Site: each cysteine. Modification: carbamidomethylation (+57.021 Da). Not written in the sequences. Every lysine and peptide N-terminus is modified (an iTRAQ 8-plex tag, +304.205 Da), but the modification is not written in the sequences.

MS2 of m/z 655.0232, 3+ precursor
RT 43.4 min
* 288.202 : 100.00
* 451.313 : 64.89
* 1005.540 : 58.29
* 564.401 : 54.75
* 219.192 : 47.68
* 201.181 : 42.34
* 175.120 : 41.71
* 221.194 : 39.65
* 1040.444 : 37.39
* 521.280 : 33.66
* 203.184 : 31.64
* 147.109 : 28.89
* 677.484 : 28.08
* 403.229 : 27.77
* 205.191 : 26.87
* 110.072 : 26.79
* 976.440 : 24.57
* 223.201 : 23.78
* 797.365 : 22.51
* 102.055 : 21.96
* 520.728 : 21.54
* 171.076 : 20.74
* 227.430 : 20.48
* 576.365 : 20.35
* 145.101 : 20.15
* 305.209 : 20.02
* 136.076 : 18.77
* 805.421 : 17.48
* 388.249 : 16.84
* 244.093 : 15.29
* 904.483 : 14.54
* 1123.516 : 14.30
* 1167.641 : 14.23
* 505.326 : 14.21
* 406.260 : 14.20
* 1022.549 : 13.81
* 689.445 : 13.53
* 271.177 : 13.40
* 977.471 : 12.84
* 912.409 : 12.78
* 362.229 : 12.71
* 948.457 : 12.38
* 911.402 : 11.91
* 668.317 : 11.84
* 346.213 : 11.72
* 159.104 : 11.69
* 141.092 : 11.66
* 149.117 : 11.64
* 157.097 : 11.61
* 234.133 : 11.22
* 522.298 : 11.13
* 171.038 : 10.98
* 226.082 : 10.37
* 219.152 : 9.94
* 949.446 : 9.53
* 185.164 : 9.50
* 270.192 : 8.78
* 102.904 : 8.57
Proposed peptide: TDM(+15.99)ENEFVIIK
Assignment confidence: confident
Modified residues: oxidation on M3
Chemical formula: C73[13C]14H143N19[15N]2O27S
Calculated monoisotopic mass: 1962.0593 Da
Precursor error: -5.9 ppm
Share of listed intensity explained: 28%
Cleavages seen: 9 of 10
Precursor neutral mass: 1962.048 Da
Order not shown by the fragments: F7-V8
Explained peaks:
immonium E	102.06
intact tag	305.21
b1+	406.26
y1+	451.31
b2+	521.28
y2+	564.40
b3+	668.32
y3+	677.48
b4+	797.37
b5+	911.40
b5+ 13C	912.41
b6-CH4SO+	976.44
b6+	1040.44
b7-CH4SO+	1123.52

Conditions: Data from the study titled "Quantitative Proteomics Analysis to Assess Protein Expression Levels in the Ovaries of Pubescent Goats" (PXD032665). Biological source: Capra hircus. Experimental condition: strain: Anhui white goat; material: ovary; itraq mix: prepubertal and pubertal ovaries. The peptides result from digestion with trypsin. Spectra were acquired on Q Exactive HF.